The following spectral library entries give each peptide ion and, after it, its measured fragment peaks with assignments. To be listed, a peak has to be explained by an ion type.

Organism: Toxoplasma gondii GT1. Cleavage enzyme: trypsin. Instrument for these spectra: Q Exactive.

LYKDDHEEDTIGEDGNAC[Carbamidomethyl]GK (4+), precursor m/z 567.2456
159.076  21 = int GE-CO
172.072  7 = int GN
187.072  47 = int GE
204.134  48 = y2
243.108  11 = int GNA
249.160  74 = a2
277.154  21 = b2
284.087  13 = int GED-H2O
302.096  16 = int GED
364.165  71 = y3
435.204  67 = y4
445.181  12 = y9-H2O^2
515.727  13 = b8^2
532.216  13 = y5-NH3
549.246  35 = y5
573.241  52 = b9^2
589.239  19 = y6-NH3
606.265  76 = y6
614.758  62 = b10-H2O^2
623.764  80 = b10^2
671.308  9 = b11-H2O^2
671.801  9 = b11-NH3^2
680.310  9 = b11^2
703.280  11 = y7-H2O
704.274  20 = y7-NH3
708.819  13 = b12^2
709.317  15 = b12^2+i
721.293  100 = y7
850.342  10 = y8
889.346  19 = y9-H2O
890.338  16 = y9-NH3
901.401  8 = b7
907.353  36 = y9
1145.470  14 = b9
1228.520  17 = b10-H2O
1246.529  22 = b10
Estimated probability: 99%

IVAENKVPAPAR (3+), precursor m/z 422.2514
102.055  7 = imm(E)
141.102  7 = int PA-CO
143.118  6 = int VA-CO
158.092  3 = y1-NH3
169.097  6 = int PA
169.134  4 = int VP-CO
171.113  3 = int VA
173.092  4 = int AE-CO
175.119  14 = y1
185.165  38 = a2
197.128  4 = int VP
201.087  6 = int AE
213.160  12 = b2
243.146  10 = int NK
256.153  5 = y5^2
315.131  4 = int AEN
326.180  7 = y3-NH3
342.214  3 = int NKV
343.209  16 = y3
511.300  100 = y5
526.797  5 = y10^2
610.366  17 = y6
738.458  3 = y7
Estimated probability: 99%

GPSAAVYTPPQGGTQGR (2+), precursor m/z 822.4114
155.082  5 = b2
159.077  4 = int SA
175.119  10 = y1
185.092  5 = int PS
224.103  7 = b3-H2O
242.114  5 = b3
256.130  4 = int PSA
295.141  9 = b4-H2O
313.151  6 = b4
356.192  5 = a5
366.178  12 = b5-H2O
384.188  10 = b5
449.228  6 = y9^2
455.263  9 = a6
465.245  12 = b6-H2O
483.256  11 = b6
628.304  5 = b7-H2O
729.362  7 = b8-H2O
747.369  7 = b8
800.403  10 = y8
880.430  9 = y9-NH3
897.453  100 = y9
998.502  38 = y10
1161.565  59 = y11
1260.634  24 = y12
1331.676  10 = y13
Estimated probability: 99%

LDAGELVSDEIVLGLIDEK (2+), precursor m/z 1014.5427
147.113  12 = y1
187.071  13 = int DA
227.173  16 = int LI
229.118  25 = b2
258.109  28 = int AGE
258.143  20 = y2-H2O
300.155  44 = b3
357.176  14 = b4
371.193  28 = int AGEL
373.134  24 = int DAGE
391.184  26 = y3
468.207  17 = b5-H2O
486.220  54 = b5
504.267  29 = y4
571.312  20 = a6
599.309  22 = b6
617.349  19 = y5
674.373  75 = y6
787.453  50 = y7
827.443  16 = y15-H2O^2
886.515  42 = y8
1128.637  18 = y10
1243.671  28 = y11
1330.715  100 = y12
1429.761  53 = y13
1542.860  26 = y14
Estimated probability: 99%

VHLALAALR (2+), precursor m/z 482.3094
72.081  47 = imm(V)
86.097  100 = imm(L/I)
110.072  21 = imm(H)
175.119  14 = y1
209.141  8 = a2
237.135  39 = b2
350.220  11 = b3
430.281  4 = y4
432.775  18 = y8^2
543.363  6 = y5
614.400  30 = y6
727.483  43 = y7
Estimated probability: 99%

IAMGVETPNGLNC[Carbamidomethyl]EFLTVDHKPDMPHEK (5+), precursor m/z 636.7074
269.124  17 = int PNG
285.154  12 = int NGL
359.172  17 = int AMGV
373.194  16 = b4
413.215  12 = y3
417.180  13 = int MGVE
496.250  17 = int PNGLN
510.264  32 = y4
559.775  34 = y9^2
617.292  19 = y10^2
641.309  50 = y5
666.818  14 = y11^2
708.331  16 = y12-H2O^2
717.344  60 = y12^2
773.886  40 = y13^2
774.390  46 = y13^2+i
847.425  44 = y14^2
853.387  100 = y7
911.935  23 = y15^2
981.477  24 = y8
1048.972  18 = y17^2
1049.481  25 = y17^2+i
1118.540  19 = y9
1233.568  13 = y10
Estimated probability: 99%